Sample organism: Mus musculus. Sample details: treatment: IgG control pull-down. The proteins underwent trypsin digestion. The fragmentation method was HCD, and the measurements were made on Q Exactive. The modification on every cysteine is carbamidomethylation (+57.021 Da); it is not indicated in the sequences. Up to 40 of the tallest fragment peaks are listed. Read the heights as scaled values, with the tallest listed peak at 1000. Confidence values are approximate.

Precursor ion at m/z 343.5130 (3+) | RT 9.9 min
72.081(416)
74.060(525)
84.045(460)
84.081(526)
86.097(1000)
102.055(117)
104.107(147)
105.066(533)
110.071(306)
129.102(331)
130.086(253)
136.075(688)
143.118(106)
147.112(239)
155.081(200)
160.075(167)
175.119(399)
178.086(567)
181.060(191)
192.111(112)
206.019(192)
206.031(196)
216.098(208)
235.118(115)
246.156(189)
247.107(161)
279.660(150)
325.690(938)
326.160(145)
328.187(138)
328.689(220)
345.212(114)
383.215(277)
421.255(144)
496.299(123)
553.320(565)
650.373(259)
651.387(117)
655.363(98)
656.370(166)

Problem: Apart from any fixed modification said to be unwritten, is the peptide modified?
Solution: No.

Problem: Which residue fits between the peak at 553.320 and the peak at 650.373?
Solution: Gap 97.053: proline (P), residue mass 97.053.

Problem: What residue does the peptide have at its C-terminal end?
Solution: Arginine, R.

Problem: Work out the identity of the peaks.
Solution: 175.12 -> y1 +R; 246.16 -> y2 +A; 383.22 -> y3 +H; 192.11 -> y3^2; 496.30 -> y4 +L; 553.32 -> y5 +G; 650.37 -> y6 +P; 325.69 -> y6^2; 216.10 -> b2 +SQ; 155.08 -> internal-PG; 84.05 -> immonium Q-17; 86.10 -> immonium L/I; 110.07 -> immonium H; 136.08 -> immonium Y

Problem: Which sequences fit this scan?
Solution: SQYPGLHAR
Certainty: firm, 99%

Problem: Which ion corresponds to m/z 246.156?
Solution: The ion observed at m/z 246.156 is y2. It represents the last 2 residues (AR), charge 1+.

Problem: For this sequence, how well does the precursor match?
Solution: Calculated m/z: 343.5139; error: -2.7 ppm.